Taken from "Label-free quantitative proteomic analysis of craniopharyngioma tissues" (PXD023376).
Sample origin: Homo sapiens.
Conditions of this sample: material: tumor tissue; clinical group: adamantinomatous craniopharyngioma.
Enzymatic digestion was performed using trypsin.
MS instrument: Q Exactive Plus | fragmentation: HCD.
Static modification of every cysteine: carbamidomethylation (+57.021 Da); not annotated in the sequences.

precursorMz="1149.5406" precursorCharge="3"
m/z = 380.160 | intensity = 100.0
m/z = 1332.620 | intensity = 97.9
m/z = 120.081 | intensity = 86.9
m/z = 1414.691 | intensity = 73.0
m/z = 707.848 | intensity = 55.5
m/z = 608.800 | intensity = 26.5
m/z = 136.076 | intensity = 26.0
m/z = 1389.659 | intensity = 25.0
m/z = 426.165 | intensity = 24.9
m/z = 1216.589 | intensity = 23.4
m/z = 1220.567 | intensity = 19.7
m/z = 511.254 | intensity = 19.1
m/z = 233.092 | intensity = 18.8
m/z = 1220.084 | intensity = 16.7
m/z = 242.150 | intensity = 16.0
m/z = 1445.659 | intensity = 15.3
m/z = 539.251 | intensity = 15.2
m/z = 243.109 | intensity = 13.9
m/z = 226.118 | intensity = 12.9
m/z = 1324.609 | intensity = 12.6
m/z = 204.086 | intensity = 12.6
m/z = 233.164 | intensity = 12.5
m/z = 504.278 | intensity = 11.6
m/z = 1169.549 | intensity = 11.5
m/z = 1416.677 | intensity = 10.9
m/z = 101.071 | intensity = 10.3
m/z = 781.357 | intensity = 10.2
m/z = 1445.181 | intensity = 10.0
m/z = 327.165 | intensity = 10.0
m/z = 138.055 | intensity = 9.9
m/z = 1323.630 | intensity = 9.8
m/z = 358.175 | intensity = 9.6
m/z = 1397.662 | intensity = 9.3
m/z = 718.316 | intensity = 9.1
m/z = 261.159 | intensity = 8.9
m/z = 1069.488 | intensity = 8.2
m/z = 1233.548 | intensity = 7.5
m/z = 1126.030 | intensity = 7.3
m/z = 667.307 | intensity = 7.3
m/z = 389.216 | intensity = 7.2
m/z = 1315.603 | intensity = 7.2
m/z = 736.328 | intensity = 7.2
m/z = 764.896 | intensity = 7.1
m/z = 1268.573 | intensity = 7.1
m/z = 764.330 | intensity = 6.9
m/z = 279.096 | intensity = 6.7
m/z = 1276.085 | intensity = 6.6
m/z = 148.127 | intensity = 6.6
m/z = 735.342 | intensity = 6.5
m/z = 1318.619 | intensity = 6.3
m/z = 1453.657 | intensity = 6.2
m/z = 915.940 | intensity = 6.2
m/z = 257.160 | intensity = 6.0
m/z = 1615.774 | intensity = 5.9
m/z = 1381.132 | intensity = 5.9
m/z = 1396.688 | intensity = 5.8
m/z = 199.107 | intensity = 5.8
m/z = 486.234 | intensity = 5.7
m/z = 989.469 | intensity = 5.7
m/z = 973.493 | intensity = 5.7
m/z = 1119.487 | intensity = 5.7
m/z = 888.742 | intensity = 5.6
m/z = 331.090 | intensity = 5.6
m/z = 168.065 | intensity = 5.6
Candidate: TYQEFNPQTSLCFSESIPTPSNREETQQK (confidence 0.90)
Modifications: only the fixed ones; Molecular formula: C147H224N40O54S; Theoretical neutral mass: 3445.5732 Da; Precursor mass error: +7.8 ppm; Backbone bonds with an ion: 11 of 28; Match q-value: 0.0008; From protein: Isoform 2 of Somatotropin (GH1, P01241-2); Residues: 53-81; Measured neutral mass: 3445.600 Da; Specificity: one end was not made by the enzyme
What each peak is: 504.278: y4 | 1216.589: y10 | 608.800: y10++ | 1414.691: y12 | 707.848: y12++ | 915.940: y16++ | 989.469: y17++ | 1069.488: y18++ | 1126.030: y19++ | 1169.549: y20++ | 1220.084: y21++ | 1332.620: y23++ | 1389.659: y24++ | 257.160: y2-H2O | 1396.688: y12-H2O | 1397.662: y12-NH3 | 1323.630: y23-H2O++ | 1381.132: y24-NH3++ | 199.107: int PT | 226.118: int PQ | 327.165: int PQT | 101.071: immonium Q | 120.081: immonium F | 136.076: immonium Y